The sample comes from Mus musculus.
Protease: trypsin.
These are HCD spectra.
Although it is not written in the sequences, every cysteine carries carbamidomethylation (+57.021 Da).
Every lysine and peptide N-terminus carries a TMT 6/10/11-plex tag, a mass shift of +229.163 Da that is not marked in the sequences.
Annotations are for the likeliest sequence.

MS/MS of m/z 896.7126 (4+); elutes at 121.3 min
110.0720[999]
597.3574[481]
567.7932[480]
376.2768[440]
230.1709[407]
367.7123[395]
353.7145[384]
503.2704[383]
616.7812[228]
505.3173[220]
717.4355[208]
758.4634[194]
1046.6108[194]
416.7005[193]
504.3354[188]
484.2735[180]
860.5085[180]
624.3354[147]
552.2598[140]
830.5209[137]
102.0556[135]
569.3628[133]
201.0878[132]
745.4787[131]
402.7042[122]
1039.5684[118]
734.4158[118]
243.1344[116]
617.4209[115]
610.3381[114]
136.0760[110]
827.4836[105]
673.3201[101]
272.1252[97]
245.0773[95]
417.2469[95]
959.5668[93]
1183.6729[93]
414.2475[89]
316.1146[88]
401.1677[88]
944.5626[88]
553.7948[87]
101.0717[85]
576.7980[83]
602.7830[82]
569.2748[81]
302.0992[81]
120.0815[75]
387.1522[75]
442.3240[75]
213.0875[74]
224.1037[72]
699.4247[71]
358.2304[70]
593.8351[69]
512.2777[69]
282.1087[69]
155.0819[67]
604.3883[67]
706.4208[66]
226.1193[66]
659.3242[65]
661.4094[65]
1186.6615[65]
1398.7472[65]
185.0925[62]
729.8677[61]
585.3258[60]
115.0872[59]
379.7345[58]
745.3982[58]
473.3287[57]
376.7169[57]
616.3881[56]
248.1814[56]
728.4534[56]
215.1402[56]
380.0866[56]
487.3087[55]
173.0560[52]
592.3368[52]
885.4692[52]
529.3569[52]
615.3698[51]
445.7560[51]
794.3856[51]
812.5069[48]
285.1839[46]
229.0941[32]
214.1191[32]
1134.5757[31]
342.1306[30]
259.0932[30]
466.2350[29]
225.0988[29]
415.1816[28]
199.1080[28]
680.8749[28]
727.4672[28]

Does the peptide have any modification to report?
Yes, list phosphorylation on S3.

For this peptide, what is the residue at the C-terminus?
Lysine, K.

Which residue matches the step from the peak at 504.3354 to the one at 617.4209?
The spacing of 113.0855 matches leucine or isoleucine (L/I), whose residue mass is 113.0841.

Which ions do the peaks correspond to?
- 376.2768: y1 +K
- 504.3354: y2 +Q
- 617.4209: y3 +L
- 745.4787: y4 +Q
- 860.5085: y5 +D
- 959.5668: y6 +V
- 1046.6108: y7 +S
- 1183.6729: y8 +H
- 592.3368: y8++
- 1398.7472: y10 +TN
- 885.4692: y14++
- 358.2304: b1 +Q
- 416.7005: b5++
- 466.2350: b6++ +V
- 552.2598: b8++ +GD
- 616.7812: b9++ +E
- 673.3201: b10++ +I
- 729.8677: b11++ +L
- 794.3856: b12++ +E
- 487.3087: y2-NH3
- 727.4672: y4-H2O
- 728.4534: y4-NH3
- 484.2735: b3-H3PO4
- 597.3574: b4-H3PO4
- 734.4158: b5-H3PO4
- 367.7123: b5-H3PO4++
- 417.2469: b6-H3PO4++
- 445.7560: b7-H3PO4++
- 503.2704: b8-H3PO4++
- 1134.5757: b9-H3PO4
- 567.7932: b9-H3PO4++
- 624.3354: b10-H3PO4++
- 680.8749: b11-H3PO4++
- 745.3982: b12-H3PO4++
- 173.0560: GD internal
- 214.1191: NV internal
- 215.1402: EI-CO internal
- 225.0988: HS internal
- 243.1344: EI internal
- 245.0773: DE internal
- 272.1252: VGD internal
- 302.0992: GDE internal
- 401.1677: VGDE internal
- 415.1816: GDEI internal
- 101.0717: immonium Q
- 102.0556: immonium E
- 110.0720: immonium H
- 230.1709: tag ion

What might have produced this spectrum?
QGS(ph)LHVGDEILEINGTNVTNHSVDQLQK (very high)

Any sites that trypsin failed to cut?
There are none.

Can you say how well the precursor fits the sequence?
Referenced to the computed m/z of 896.7094, the error is +3.6 ppm.

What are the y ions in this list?
y1, y2, y3, y4, y5, y6, y7, y8, y10 and y14.

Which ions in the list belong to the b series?
b1, b5, b6, b8, b9, b10, b11 and b12.